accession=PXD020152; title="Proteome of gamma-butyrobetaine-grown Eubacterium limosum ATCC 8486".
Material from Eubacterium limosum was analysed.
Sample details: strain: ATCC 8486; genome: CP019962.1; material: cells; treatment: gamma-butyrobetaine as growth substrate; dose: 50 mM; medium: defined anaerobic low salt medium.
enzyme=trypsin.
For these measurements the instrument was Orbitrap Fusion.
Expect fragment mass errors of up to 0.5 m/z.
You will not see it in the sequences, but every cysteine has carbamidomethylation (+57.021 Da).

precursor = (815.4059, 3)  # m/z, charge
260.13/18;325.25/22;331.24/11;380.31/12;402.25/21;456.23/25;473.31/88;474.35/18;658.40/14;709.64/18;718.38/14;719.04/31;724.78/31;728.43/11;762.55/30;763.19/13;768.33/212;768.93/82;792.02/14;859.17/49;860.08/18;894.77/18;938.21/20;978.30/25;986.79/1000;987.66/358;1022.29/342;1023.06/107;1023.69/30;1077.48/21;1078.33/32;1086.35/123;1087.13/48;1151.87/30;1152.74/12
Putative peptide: AAMQAPSAGNQRPWEFIVVEDK
Probability: 90%
Other contenders: n/a
Error: +0.2 ppm | Explained intensity: 63% | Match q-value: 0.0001 | Observed mass: 2443.196 Da | Order taken from the database: S7-A8, G9-K22
Interpreted peaks: 402.25 (b4), 456.23 (b5-NH3), 728.43 (b8), 768.33 (y20+++ or b9-NH3), 859.17 (y14++), 938.21 (y16++), 986.79 (y17++), 1022.29 (y18++), 1086.35 (y19++), 1151.87 (y20++)